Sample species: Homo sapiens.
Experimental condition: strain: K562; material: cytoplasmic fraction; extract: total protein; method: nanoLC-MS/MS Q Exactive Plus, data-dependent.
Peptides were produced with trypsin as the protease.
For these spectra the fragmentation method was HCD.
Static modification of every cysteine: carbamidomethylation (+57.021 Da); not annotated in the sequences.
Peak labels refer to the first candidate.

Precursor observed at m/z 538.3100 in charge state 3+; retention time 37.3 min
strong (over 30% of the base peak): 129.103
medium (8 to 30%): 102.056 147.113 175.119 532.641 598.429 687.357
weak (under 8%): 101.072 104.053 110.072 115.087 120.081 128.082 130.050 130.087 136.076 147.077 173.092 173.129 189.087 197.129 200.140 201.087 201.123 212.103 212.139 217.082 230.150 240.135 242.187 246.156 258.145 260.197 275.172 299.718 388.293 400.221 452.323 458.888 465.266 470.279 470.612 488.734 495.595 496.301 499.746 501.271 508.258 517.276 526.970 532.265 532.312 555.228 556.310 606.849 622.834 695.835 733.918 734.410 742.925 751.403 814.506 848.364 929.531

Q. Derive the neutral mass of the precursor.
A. In daltons, 1611.908, from (m/z − 1.00728) × 3.

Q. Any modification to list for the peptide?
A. Nope.

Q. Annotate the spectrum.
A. y1+ +K 147.113, y2+ +L 260.197, y3+ +K 388.293, y5+ +PL 598.429, y5++ 299.718, y7+ +TD 814.506, y8+ +D 929.531, y8++ 465.266, y13++ 742.925, b5+ 556.310, b7++ +KD 400.221, b9++ +TD 508.258, b13++ 733.918, y1-H2O+ 129.103, y1-NH3+ 130.087, y2-H2O+ 242.187, y13-NH3++ 734.410, b2-NH3+ 240.135, b9-NH3++ 499.746, p-H2O+++ 532.312, p-NH3+++ 532.641, int. PLKL 452.323, immonium Q 101.072

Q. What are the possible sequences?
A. KQDLAKDTDPLKLK (probable, 90%)

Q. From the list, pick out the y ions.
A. y1, y2, y3, y5, y7, y8 and y13.